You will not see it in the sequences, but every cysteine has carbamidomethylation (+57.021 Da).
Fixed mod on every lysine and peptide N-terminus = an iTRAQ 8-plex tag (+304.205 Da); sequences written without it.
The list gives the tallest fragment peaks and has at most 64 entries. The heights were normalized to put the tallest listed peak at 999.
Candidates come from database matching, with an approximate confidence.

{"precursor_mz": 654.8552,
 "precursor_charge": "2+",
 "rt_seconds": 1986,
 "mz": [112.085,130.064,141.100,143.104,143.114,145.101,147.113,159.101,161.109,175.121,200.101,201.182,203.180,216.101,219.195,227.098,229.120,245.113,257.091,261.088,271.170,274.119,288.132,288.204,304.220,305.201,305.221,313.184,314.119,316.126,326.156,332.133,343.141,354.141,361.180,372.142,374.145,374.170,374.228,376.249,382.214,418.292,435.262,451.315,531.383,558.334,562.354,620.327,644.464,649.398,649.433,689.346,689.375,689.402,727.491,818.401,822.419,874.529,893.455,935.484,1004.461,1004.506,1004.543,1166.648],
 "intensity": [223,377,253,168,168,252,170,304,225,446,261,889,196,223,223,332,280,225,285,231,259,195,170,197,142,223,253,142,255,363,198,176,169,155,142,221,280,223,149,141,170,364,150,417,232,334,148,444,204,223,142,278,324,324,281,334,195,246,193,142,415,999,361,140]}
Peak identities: y1 175.121; y2 288.204; y5 558.334; b2 620.327; y6 689.375; b4 822.419; b5 893.455
Suggested sequence: WEMAAQLR - 0.90
Chemical formula: C51[13C]7H93N16[15N]O15S | Theoretical neutral mass: 1307.6963 Da | Precursor error: -0.3 ppm | Share of listed intensity explained: 13% | Cleavages seen: 6 of 7 | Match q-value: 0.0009 | Protein's organism: Rattus norvegicus | Precursor neutral mass: 1307.696 Da | Order not shown by the fragments: W1-E2

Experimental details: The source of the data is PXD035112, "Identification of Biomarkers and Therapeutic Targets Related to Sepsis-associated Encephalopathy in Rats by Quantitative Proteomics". Sample: Rattus norvegicus. Sample details: strain: Sprague-Dawley; material: whole brain tissue; time: 24 h after surgery; mixed groups: cecal ligation and puncture sepsis and sham surgery. The protein sample was treated with trypsin for digestion. Data were collected on TripleTOF 5600.